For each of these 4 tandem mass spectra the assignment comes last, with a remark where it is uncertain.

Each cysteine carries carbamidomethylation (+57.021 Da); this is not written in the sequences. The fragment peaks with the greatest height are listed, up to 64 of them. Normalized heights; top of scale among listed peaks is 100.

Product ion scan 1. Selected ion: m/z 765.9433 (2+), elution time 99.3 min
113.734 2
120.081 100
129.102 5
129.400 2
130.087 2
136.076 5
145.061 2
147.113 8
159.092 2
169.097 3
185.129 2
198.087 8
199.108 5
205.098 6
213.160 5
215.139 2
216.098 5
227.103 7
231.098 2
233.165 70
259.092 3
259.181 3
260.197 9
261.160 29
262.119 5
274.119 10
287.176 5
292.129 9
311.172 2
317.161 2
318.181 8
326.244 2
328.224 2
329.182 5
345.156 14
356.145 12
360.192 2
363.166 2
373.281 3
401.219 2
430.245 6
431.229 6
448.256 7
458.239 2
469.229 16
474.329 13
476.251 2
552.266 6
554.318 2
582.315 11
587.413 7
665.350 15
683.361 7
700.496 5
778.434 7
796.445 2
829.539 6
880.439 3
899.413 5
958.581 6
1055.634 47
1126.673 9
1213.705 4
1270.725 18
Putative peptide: LFGSAPEEIITLLK - 75% or something else - 25%
Fragment ions: 147.113 y1 | 260.197 y2 | 373.281 y3 | 474.329 y4 | 587.413 y5 | 700.496 y6 | 829.539 y7 | 958.581 y8 | 1055.634 y9 | 1126.673 y10 | 1213.705 y11 | 1270.725 y12 | 261.160 b2 | 318.181 b3 | 476.251 b5 | 129.102 y1-H2O | 130.087 y1-NH3 | 458.239 b5-H2O | 233.165 a2 | 448.256 a5 | 145.061 int GS | 169.097 int AP | 198.087 int GSA-H2O | 199.108 int PE-CO | 205.098 int FG | 215.139 int IT | 216.098 int GSA | 227.103 int PE | 231.098 int EE-CO | 259.092 int EE | 274.119 int FGS-H2O | 292.129 int FGS | 328.224 int IIT | 356.145 int PEE | 363.166 int FGSA | 469.229 int PEEI | 582.315 int PEEII | 683.361 int PEEIIT | 120.081 imm. F

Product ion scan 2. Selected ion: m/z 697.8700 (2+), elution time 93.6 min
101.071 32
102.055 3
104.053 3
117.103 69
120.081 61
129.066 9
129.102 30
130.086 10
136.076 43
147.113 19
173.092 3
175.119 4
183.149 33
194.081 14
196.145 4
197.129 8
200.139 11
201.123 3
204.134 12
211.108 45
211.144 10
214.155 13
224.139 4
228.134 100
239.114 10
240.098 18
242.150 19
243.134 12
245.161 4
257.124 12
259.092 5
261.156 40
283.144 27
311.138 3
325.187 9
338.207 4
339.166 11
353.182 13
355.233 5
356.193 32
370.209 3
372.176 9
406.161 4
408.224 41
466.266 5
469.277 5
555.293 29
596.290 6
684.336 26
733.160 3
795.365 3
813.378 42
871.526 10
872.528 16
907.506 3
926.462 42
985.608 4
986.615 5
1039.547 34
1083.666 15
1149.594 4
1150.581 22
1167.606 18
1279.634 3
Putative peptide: VQQLLEEFFGGK - 75% or something else - 25%
Fragment ions: 147.113 y1 | 204.134 y2 | 261.156 y3 | 408.224 y4 | 555.293 y5 | 684.336 y6 | 813.378 y7 | 926.462 y8 | 1039.547 y9 | 1167.606 y10 | 228.134 b2 | 356.193 b3 | 469.277 b4 | 129.102 y1-H2O | 130.086 y1-NH3 | 795.365 y7-H2O | 1149.594 y10-H2O | 1150.581 y10-NH3 | 211.108 b2-NH3 | 339.166 b3-NH3 | 200.139 a2 | 214.155 int QL-CO | 242.150 int QL | 243.134 int LE | 257.124 int QQ | 259.092 int EE | 355.233 int QLL | 370.209 int QQL | 372.176 int LEE | 406.161 int EEF | 101.071 imm. Q | 102.055 imm. E | 120.081 imm. F

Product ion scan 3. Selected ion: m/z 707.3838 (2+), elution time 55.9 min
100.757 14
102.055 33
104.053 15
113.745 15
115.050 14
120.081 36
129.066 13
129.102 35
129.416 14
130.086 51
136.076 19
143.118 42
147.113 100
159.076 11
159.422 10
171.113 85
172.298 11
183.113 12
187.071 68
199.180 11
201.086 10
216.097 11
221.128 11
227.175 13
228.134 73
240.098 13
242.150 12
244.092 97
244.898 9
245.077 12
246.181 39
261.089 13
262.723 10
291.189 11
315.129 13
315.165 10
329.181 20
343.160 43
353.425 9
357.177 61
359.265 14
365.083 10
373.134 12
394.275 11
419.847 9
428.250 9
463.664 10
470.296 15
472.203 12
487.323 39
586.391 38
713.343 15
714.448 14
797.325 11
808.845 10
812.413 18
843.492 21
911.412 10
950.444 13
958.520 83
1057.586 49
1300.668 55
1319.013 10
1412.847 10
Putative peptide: IGGEVDEQVQLVK - 75% or something else - 25%
Fragment ions: 147.113 y1 | 246.181 y2 | 359.265 y3 | 487.323 y4 | 586.391 y5 | 714.448 y6 | 843.492 y7 | 958.520 y8 | 1057.586 y9 | 1300.668 y12 | 171.113 b2 | 228.134 b3 | 357.177 b4 | 129.102 y1-H2O | 130.086 y1-NH3 | 470.296 y4-NH3 | 143.118 a2 | 329.181 a4 | 115.050 int GG | 159.076 int GE-CO | 187.071 int GE | 242.150 int QL | 244.092 int GGE | 245.077 int DE | 343.160 int GGEV | 373.134 int DEQ | 472.203 int VDEQ | 102.055 imm. E

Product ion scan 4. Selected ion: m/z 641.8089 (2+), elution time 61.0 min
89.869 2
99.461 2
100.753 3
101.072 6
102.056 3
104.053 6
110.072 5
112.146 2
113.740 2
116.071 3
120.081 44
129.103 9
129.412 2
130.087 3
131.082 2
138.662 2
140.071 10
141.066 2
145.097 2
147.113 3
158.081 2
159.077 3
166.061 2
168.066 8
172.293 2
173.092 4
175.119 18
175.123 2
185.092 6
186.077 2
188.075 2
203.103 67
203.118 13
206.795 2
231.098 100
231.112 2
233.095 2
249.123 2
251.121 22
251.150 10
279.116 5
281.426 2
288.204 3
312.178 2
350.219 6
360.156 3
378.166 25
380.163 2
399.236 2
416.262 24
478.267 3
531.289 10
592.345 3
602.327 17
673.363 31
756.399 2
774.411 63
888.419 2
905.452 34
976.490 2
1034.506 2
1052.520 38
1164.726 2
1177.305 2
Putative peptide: TEFMTAADQLR - 75% or something else - 25%
Fragment ions: 175.119 y1 | 288.204 y2 | 416.262 y3 | 531.289 y4 | 602.327 y5 | 673.363 y6 | 774.411 y7 | 905.452 y8 | 1052.520 y9 | 231.098 b2 | 378.166 b3 | 399.236 y3-NH3 | 756.399 y7-H2O | 888.419 y8-NH3 | 1034.506 y9-H2O | 360.156 b3-H2O | 203.103 a2 | 145.097 int TA-CO | 173.092 int TA | 233.095 int MT | 251.121 int FM-CO | 279.116 int FM | 380.163 int FMT | 101.072 imm. Q | 102.056 imm. E | 104.053 imm. M | 120.081 imm. F

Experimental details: Digest: trypsin. The data come from Q Exactive.